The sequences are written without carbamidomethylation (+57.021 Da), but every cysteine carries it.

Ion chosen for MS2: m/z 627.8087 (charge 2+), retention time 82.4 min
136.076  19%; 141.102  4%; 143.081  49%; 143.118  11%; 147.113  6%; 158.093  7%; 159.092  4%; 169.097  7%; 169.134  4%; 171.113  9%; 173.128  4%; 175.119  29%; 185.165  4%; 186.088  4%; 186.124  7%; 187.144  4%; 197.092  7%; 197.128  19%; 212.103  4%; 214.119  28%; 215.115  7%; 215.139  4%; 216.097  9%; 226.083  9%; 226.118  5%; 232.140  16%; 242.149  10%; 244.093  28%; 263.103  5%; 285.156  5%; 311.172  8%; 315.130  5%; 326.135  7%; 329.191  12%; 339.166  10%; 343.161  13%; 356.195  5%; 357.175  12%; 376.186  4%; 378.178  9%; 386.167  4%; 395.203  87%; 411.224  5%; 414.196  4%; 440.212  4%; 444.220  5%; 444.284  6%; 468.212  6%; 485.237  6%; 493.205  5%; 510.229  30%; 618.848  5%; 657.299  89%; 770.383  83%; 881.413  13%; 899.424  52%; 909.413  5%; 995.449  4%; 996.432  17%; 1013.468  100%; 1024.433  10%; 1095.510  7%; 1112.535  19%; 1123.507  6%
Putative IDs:
* AAVNELFDYGR [99%]
Elemental formula: C56H83N15O18
Mass error: -1.0 ppm
Explained intensity: 83%
Bonds covered: 9 of 10
Neutral mass: 1253.603 Da
Order not shown by the fragments: none
Explained peaks: y(1)+ at 175.119, y(2)+ at 232.140, y(3)+ at 395.203, y(4)+ at 510.229, y(5)+ at 657.299, y(6)+ at 770.383, y(7)+ at 899.424, y(8)+ at 1013.468, y(9)+ at 1112.535, b(2)+ at 143.081, b(3)+ at 242.149, b(4)+ at 356.195, b(5)+ at 485.237, y(1)-NH3+ at 158.093, y(2)-NH3+ at 215.115, y(3)-NH3+ at 378.178, y(4)-NH3+ at 493.205, y(7)-H2O+ at 881.413, y(8)-H2O+ at 995.449, y(8)-NH3+ at 996.432, y(9)-NH3+ at 1095.510, b(4)-NH3+ at 339.166, b(5)-NH3+ at 468.212, int(AV-CO) at 143.118, int(AV) at 171.113, int(VN-CO) at 186.124, int(VN) at 214.119, int(NE-CO) at 216.097, int(NE-H2O) at 226.083, int(NE) at 244.093, int(FD) at 263.103, int(AVN) at 285.156, int(VNE) at 343.161, int(NEL) at 357.175, int(LFD) at 376.186, int(AVNE) at 414.196, imm Y at 136.076

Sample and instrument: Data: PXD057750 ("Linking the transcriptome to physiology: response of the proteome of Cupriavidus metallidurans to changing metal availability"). Taxon: Cupriavidus metallidurans CH34. Recorded for this sample: medium: Tris-buffered mineral salt medium with sodium gluconate. Proteolysis was carried out with trypsin. Acquisition details: instrument Orbitrap Exploris 480, fragmentation HCD.